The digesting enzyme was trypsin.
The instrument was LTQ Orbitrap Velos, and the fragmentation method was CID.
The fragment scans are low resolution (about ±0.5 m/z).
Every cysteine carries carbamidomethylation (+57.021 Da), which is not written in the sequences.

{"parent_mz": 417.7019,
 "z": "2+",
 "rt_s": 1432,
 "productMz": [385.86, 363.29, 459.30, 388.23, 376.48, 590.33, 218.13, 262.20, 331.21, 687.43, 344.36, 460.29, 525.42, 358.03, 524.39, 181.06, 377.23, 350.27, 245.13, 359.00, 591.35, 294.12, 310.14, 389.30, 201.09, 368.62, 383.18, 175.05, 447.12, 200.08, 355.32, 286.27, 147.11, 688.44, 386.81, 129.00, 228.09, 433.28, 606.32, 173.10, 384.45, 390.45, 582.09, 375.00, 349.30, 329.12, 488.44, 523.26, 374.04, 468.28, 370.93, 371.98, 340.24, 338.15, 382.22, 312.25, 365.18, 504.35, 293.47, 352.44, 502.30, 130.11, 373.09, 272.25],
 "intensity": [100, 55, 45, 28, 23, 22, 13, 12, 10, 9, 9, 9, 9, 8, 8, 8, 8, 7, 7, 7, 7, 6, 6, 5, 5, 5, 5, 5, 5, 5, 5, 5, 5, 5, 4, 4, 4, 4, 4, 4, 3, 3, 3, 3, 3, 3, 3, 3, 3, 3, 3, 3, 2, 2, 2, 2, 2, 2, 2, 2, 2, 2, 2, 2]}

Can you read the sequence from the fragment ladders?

The 2+ precursor at m/z 417.7019 corresponds to a neutral mass of 833.389 Da.

y ladder, starting at 19.018 for water plus a proton, read from the C-terminus:
y? 331.21: +312.19 = a gap consistent with R + R
y? 388.23: +57.02 = G
y? 459.30: +71.07 = A
y? 590.33: +131.03 = M
y? 687.43: +97.10 = P
Gap between the last y ion and the whole peptide (MH+): 146.97 = a gap consistent with F, or M(+15.99)

The b-ion series, read from the N-terminus, with a start of 1.007 (one proton):
b2 245.13: +244.12 = a gap, perhaps D + E, or F + P, or L/I + M, or M(+15.99) + P
b4 447.12: +201.99 = a gap, perhaps A + M, or D + S, or T + T

Reading, N- to C-terminus: {146.97}PMAG{312.19} (unresolved stretches are given as masses).

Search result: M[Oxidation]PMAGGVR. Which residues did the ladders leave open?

The gap of 146.97 is M[Oxidation], calculated 147.035.
The gap of 312.19 is GVR, calculated 312.191.
The peptide's calculated mass is 833.389 Da.

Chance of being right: 99%
Peak labels:
- b2, 245.13
- y3, 331.21
- y7(2+), 344.36
- b3-18, 358.03
- y4, 388.23
- y4 iso1, 389.30
- b4, 447.12
- y5, 459.30
- y5 iso1, 460.29
- y6, 590.33
- y6 iso1, 591.35
- y7, 687.43
- y7 iso1, 688.44